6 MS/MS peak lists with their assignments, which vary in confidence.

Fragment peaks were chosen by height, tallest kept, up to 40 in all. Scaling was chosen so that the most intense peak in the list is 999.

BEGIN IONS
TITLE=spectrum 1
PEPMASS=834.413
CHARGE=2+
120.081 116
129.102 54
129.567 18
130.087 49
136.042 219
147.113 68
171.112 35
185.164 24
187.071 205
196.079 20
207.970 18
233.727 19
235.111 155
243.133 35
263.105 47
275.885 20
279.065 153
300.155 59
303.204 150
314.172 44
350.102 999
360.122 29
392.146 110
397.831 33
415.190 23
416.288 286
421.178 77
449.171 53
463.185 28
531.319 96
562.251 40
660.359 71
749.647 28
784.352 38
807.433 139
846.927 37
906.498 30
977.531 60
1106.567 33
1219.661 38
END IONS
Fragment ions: 120.081 imm(F); 129.102 y1-H2O; 130.087 y1-NH3; 147.113 y1; 171.112 int AV; 187.071 b2; 235.111 int M[+31.9898]V-CO; 243.133 int IE; 263.105 int M[+31.9898]V; 279.065 int DM[+31.9898]; 300.155 int EAV; 303.204 y3; 314.172 int IEA; 350.102 b3; 392.146 int FED; 416.288 y4; 421.178 a4; 449.171 b4; 531.319 y5; 562.251 b5; 660.359 y6; 807.433 y7; 906.498 y8; 977.531 y9; 1106.567 y10; 1219.661 y11
Proposed peptide: ADM[+31.9898]VIEAVFEDLGVK (confidence 0.90)
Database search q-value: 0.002
From protein: Trifunctional enzyme subunit alpha, mitochondrial (Hadha, Q8BMS1)

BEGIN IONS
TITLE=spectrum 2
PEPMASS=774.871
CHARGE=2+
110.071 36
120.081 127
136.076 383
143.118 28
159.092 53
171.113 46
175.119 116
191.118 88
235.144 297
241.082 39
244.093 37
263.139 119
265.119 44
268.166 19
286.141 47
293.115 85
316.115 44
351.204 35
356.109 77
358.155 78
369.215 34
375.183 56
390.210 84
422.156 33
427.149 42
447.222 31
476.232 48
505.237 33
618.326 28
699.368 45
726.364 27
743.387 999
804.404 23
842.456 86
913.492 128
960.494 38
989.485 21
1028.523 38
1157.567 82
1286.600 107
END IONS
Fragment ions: 136.076 imm(Y); 143.118 int AV-CO; 171.113 int AV; 175.119 y1; 235.144 a2; 263.139 b2; 265.119 int YE-CO; 268.166 int AVP; 286.141 int DAV; 293.115 int YE; 316.115 int EDA; 358.155 y3-NH3; 369.215 int PGLT; 375.183 y3; 422.156 int YEE; 476.232 y4; 726.364 y7-NH3; 743.387 y7; 842.456 y8; 913.492 y9; 1028.523 y10; 1157.567 y11; 1286.600 y12
Proposed peptide: VYEEDAVPGLTPCR (confidence 0.99)
From protein: Cytochrome b-c1 complex subunit 1, mitochondrial (Uqcrc1, Q9CZ13)

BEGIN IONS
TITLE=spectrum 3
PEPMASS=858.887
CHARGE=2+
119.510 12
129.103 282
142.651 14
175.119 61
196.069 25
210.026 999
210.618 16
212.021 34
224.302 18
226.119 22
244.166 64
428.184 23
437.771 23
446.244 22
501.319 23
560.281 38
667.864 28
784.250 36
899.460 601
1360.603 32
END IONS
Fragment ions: 175.119 y1; 428.184 b4-H2O; 446.244 y4; 560.281 y5; 899.460 y8
Proposed peptide: DDKSENEPIENEAAR (confidence 0.90)
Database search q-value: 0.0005
From protein: Succinate--CoA ligase [GDP-forming] subunit beta, mitochondrial (Suclg2, Q9Z2I8)
Cleavage: one end was not made by the enzyme

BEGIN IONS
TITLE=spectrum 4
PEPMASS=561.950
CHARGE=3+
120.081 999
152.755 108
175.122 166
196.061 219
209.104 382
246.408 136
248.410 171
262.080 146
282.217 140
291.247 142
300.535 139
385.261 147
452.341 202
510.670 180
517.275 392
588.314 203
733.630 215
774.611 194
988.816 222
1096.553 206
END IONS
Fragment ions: 120.081 imm(F); 175.122 y1; 385.261 y3; 517.275 y9++
Proposed peptide: TSLDSFGKQGDYIPR (confidence 0.35)

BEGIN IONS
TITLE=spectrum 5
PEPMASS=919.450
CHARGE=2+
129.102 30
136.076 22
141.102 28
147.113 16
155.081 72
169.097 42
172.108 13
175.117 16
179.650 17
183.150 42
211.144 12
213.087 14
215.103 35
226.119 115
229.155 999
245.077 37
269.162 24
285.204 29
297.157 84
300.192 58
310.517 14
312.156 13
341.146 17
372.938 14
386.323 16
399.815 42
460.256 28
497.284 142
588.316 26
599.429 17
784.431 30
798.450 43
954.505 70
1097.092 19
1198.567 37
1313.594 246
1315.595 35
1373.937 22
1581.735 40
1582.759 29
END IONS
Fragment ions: 141.102 int AP-CO; 155.081 int PG; 169.097 int AP; 211.144 y2-H2O; 213.087 int PD; 226.119 int PGA; 229.155 y2; 245.077 int DE; 285.204 b2; 297.157 int PGAA; 300.192 y3; 341.146 int PDQ; 497.284 b4; 954.505 b8; 1198.567 b10; 1313.594 b11
Proposed peptide: RKPDQTLDEDDPGAAPL (confidence 0.90)
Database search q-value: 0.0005
From protein: Basigin (Bsg, P18572)
Cleavage: one end was not made by the enzyme

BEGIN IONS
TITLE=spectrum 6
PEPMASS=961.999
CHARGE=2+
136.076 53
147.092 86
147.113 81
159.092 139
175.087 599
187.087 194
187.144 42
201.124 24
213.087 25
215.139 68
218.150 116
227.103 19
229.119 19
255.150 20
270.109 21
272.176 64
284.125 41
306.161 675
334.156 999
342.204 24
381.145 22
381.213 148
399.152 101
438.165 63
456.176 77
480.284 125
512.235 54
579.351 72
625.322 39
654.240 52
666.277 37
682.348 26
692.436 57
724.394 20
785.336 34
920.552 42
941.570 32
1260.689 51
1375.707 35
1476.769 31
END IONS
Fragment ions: 136.076 imm(Y); 147.113 y1; 159.092 imm(W); 187.144 int IT-CO; 201.124 y2-NH3; 213.087 int PD; 215.139 int IT; 218.150 y2; 229.119 int DI; 270.109 int N[+0.9840]GP; 284.125 int PDA; 306.161 a2; 334.156 b2; 342.204 int DIL; 381.213 y3; 399.152 int PDAD; 480.284 y4; 512.235 int PDADI; 579.351 y5; 625.322 int PDADIL; 692.436 y6; 920.552 y8; 1260.689 y12; 1375.707 y13; 1476.769 y14
Proposed peptide: FWITN[+0.9840]GPDADILVVYAK (confidence 0.99)
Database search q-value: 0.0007
From protein: Isovaleryl-CoA dehydrogenase, mitochondrial (Ivd, Q9JHI5)

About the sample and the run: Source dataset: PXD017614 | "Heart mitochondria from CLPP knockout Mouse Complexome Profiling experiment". The biological source of the sample is Mus musculus. Proteins were proteolysed with trypsin. The instrument in this experiment was Q Exactive. Processing: isotope clusters collapsed and converted to charge 1; other peaks left as measured.